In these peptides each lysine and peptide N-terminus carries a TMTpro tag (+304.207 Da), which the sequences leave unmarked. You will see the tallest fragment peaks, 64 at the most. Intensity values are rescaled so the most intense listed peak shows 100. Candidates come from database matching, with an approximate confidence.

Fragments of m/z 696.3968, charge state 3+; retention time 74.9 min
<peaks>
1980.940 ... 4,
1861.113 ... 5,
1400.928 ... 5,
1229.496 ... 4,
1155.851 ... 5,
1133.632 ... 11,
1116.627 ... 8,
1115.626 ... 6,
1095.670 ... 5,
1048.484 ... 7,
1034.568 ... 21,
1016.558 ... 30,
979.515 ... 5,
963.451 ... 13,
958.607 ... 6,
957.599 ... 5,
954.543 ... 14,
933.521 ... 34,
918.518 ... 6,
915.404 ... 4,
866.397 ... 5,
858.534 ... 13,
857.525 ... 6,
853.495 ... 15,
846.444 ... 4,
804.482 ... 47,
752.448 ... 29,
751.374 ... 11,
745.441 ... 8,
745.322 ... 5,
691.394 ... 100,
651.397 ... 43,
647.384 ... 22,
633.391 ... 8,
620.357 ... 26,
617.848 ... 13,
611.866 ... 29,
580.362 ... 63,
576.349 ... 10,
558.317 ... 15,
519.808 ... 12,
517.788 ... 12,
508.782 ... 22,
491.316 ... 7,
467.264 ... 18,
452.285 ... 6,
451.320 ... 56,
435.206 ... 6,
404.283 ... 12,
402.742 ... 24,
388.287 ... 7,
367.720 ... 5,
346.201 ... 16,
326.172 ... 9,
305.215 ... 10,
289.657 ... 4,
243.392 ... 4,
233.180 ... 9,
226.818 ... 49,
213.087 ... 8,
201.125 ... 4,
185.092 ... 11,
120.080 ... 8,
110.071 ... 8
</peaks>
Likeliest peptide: VSQ[+0.9840]ALETVTTTAEK
ID confidence: near certain, 99%
Modifications: deamidation on Q3
Calculated monoisotopic mass: 2086.1655 Da
Mass error: +1.5 ppm
Intensity explained: 55%
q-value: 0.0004
Precursor neutral mass: 2086.169 Da
Stretches of unproven order: none
Fragment matches:
451.320,y1+ +K
580.362,y2+ +E
651.397,y3+ +A
752.448,y4+ +T
853.495,y5+ +T
954.543,y6+ +T
404.283,b1+ +V
491.316,b2+ +S
620.357,b3+ +Q[+0.9840]
691.394,b4+ +A
804.482,b5+ +L
933.521,b6+ +E
1034.568,b7+ +T
1133.632,b8+ +V
633.391,y3-H2O+
367.720,y4-H2O++
1016.558,b7-H2O+
1115.626,b8-H2O+
201.125,int. TV
305.215,tag ion
1116.627,b8-H2O+ M+1

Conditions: Protease for the digest: trypsin. MS/MS acquired on Orbitrap Fusion Lumos.